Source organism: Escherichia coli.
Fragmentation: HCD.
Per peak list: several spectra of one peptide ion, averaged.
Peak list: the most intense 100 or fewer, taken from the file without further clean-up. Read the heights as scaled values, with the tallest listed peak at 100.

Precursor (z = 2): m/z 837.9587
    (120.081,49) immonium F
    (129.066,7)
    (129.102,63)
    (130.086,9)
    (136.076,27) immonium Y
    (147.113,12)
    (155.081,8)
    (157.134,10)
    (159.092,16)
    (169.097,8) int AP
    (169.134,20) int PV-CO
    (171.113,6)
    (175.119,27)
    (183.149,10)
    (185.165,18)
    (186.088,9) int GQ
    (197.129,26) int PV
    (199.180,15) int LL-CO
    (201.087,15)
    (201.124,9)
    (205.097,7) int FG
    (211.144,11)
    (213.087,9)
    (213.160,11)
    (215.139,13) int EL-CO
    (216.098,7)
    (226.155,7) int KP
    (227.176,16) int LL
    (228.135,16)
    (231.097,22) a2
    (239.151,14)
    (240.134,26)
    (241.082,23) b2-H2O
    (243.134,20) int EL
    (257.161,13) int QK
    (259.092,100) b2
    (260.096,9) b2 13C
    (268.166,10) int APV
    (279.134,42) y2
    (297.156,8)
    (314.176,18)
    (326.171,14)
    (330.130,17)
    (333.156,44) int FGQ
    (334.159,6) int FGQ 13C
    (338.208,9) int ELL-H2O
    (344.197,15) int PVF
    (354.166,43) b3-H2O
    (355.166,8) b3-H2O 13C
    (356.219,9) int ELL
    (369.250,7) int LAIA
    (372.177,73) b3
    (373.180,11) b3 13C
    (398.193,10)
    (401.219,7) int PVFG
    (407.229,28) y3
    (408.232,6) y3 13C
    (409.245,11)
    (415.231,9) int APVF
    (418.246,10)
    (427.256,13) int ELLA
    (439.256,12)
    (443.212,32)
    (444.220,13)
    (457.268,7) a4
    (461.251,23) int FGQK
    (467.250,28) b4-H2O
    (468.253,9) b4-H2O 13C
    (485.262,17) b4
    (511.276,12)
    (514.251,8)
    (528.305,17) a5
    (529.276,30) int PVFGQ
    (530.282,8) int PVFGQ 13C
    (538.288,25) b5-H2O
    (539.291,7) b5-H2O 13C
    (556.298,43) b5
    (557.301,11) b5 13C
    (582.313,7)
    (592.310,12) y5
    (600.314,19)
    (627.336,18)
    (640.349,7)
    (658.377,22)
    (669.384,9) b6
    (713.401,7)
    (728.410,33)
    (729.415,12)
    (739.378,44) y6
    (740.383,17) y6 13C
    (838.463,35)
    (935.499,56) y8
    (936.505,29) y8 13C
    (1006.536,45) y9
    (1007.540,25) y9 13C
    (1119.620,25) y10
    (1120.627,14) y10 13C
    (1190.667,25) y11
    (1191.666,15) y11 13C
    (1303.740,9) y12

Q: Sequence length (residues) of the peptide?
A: Residues: 15.

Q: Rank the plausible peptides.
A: EELLAIAPVFGQKPY
Probability correct: 0.99

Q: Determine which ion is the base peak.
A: For m/z 259.092, the assignment is b2: the first 2 residues (EE), charge 1+.

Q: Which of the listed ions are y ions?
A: y2, y3, y5, y6, y8, y9, y10, y11 and y12.

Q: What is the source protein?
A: Stringent starvation protein A (sspA, P0ACA3), residues 134 to 148.